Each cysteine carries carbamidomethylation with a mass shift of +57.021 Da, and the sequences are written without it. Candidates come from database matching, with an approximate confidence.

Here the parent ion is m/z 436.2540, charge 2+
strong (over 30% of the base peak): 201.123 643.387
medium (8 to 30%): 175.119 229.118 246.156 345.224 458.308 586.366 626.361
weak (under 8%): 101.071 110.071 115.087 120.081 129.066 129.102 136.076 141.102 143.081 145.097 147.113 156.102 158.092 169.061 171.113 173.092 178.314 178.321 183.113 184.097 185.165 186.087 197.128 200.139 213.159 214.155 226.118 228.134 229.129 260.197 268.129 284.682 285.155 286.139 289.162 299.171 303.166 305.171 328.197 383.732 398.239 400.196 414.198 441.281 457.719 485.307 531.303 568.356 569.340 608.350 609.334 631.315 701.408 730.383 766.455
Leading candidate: DLGQLVAR
ID confidence: 99%
Alternative assignments: n/a
Modifications: none | Molecular formula: C37H66N12O12 | Calculated mass: 870.4923 Da | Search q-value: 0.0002 | Observed mass: 870.493 Da | Order not shown by the fragments: D1-L2
Peak assignments: 101.071 = Q immonium, 158.092 = y1-NH3, 171.113 = int. LG, 175.119 = y1, 185.165 = int. LV-CO, 186.087 = int. GQ, 201.123 = a2, 213.159 = int. LV, 229.118 = b2, 229.129 = y2-NH3, 246.156 = y2, 268.129 = b3-H2O, 286.139 = b3, 299.171 = int. LGQ, 328.197 = y3-NH3, 345.224 = y3, 398.239 = int. GQLV, 414.198 = b4, 441.281 = y4-NH3, 458.308 = y4, 569.340 = y5-NH3, 586.366 = y5, 643.387 = y6

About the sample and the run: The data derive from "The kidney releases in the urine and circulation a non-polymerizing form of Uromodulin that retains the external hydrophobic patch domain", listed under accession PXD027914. Recorded for this sample: organism: Homo sapiens; method: Orbitrap Fusion Lumos, trypsin digest, EThcD. Digestion protease: trypsin. Fragmentation by HCD.